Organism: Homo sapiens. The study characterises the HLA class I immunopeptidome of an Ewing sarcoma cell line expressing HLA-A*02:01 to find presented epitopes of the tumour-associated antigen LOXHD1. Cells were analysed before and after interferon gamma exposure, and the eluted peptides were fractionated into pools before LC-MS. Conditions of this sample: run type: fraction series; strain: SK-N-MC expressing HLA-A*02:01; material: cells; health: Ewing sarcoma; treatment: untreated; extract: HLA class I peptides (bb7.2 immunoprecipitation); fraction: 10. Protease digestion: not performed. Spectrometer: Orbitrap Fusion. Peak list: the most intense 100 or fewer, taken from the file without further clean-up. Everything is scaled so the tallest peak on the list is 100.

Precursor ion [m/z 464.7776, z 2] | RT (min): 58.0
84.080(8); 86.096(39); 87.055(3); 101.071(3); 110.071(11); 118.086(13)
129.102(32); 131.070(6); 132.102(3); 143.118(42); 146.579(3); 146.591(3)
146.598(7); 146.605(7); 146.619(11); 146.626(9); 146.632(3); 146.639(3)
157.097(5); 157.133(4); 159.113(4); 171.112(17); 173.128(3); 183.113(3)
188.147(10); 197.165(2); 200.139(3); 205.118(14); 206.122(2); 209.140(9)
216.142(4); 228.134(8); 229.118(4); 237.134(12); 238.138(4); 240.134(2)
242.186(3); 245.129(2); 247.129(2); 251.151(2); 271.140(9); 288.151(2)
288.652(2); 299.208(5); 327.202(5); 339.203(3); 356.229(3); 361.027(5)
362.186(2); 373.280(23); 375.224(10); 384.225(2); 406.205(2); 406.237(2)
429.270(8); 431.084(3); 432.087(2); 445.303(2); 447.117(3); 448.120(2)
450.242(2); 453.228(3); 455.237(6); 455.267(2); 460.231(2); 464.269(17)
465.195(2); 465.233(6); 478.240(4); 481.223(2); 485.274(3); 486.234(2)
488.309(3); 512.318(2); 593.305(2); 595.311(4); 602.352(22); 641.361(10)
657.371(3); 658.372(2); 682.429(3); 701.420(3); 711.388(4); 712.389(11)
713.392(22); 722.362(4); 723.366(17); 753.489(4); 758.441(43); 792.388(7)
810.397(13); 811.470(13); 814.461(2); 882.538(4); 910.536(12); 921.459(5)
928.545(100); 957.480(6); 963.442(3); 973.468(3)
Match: GLGVNLKEV
Reliability: 0.99
Competing matches: -
Modifications: none | Chemical formula: C41H73N11O13 | Precursor mass error: +1.8 ppm | Matched intensity: 46% | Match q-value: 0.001 | Order not shown by the fragments: G1-L2
Peaks accounted for: 118.086 (y1); 247.129 (y2); 375.224 (y3); 488.309 (y4); 602.352 (y5); 701.420 (y6); 758.441 (y7); 171.112 (b2); 228.134 (b3); 327.202 (b4); 682.429 (b7); 811.470 (b8); 406.237 (b8^2); 229.118 (y2-18); 143.118 (a2); 200.139 (a3); 299.208 (a4); 928.545 (p); 271.140 (int GVN); 356.229 (int NLK); 384.225 (int LGVN); 485.274 (int NLKE); 84.080 (K-17 immonium); 86.096 (L/I immonium); 87.055 (N immonium)